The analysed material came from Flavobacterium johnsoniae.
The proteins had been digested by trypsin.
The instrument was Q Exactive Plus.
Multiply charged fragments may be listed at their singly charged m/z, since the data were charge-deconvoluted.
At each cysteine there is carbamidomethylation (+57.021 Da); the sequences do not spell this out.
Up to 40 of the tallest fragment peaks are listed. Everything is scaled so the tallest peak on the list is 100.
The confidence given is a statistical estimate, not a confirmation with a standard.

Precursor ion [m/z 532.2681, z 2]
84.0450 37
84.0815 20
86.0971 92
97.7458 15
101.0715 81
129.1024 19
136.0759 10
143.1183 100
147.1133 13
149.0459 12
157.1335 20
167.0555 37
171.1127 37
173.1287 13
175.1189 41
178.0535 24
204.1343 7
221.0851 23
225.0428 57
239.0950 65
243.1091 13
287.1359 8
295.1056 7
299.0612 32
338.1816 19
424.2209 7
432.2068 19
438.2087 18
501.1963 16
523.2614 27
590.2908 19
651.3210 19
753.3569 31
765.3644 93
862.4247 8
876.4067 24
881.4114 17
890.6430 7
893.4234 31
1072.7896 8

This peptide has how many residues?
9 residues long.

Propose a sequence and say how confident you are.
1. GLQNQNAYR (firm, 99%)

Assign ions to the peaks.
175.1189 [y1] | 338.1816 [y2] | 523.2614 [y4] | 651.3210 [y5] | 765.3644 [y6] | 893.4234 [y7] | 171.1127 [b2] | 143.1183 [a2] | 243.1091 [int. QN] | 84.0450 [immonium Q-NH3] | 86.0971 [immonium L/I] | 101.0715 [immonium Q] | 136.0759 [immonium Y]

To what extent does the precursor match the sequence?
m/z calculated: 532.2676. Resulting error: +0.9 ppm.

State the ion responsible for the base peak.
m/z 143.1183 is a2: the first 2 residues (GL), charge 1+, minus CO.